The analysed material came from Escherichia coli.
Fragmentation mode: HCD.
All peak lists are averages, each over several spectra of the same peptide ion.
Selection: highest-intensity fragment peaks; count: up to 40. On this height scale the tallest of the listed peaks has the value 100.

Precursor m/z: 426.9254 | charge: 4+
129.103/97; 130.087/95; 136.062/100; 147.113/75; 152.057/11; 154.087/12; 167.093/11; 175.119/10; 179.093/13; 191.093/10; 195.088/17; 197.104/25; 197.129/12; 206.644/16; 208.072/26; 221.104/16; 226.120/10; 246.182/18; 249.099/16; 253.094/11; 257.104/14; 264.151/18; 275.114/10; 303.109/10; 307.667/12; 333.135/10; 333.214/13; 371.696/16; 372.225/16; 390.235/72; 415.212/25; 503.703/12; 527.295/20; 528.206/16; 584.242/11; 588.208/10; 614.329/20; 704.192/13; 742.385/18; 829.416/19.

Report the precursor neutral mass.
Take the m/z, subtract 1.00728, multiply what remains by 4, and you get 1703.672 Da.

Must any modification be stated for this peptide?
Yes, list phosphorylation on H3.

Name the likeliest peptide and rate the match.
MSH[+79.9663]STDHSGASHGSVK [99%]

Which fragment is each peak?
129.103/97 [y1-H2O]; 130.087/95 [y1-NH3]; 136.062/100 [none]; 147.113/75 [y1]; 152.057/11 [none]; 154.087/12 [none]; 167.093/11 [internal HG-CO]; 175.119/10 [none]; 179.093/13 [none]; 191.093/10 [none]; 195.088/17 [internal HG]; 197.104/25 [none]; 197.129/12 [none]; 206.644/16 [none]; 208.072/26 [none]; 221.104/16 [none]; 226.120/10 [none]; 246.182/18 [y2]; 249.099/16 [none]; 253.094/11 [internal DH]; 257.104/14 [none]; 264.151/18 [y5 2+]; 275.114/10 [none]; 303.109/10 [none]; 307.667/12 [y6 2+]; 333.135/10 [none]; 333.214/13 [y3]; 371.696/16 [y8 2+]; 372.225/16 [y4-H2O]; 390.235/72 [y4]; 415.212/25 [y9 2+]; 503.703/12 [none]; 527.295/20 [y5]; 528.206/16 [none]; 584.242/11 [none]; 588.208/10 [none]; 614.329/20 [y6]; 704.192/13 [none]; 742.385/18 [y8]; 829.416/19 [y9].

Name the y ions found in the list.
y1, y2, y3, y4, y5, y6, y8 and y9.

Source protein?
Cytochrome bo(3) ubiquinol oxidase subunit 4 (cyoD, P0ABJ6), residues 1 to 16.

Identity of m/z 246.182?
m/z 246.182 corresponds to y2, i.e. the last 2 residues (VK), charge 1+.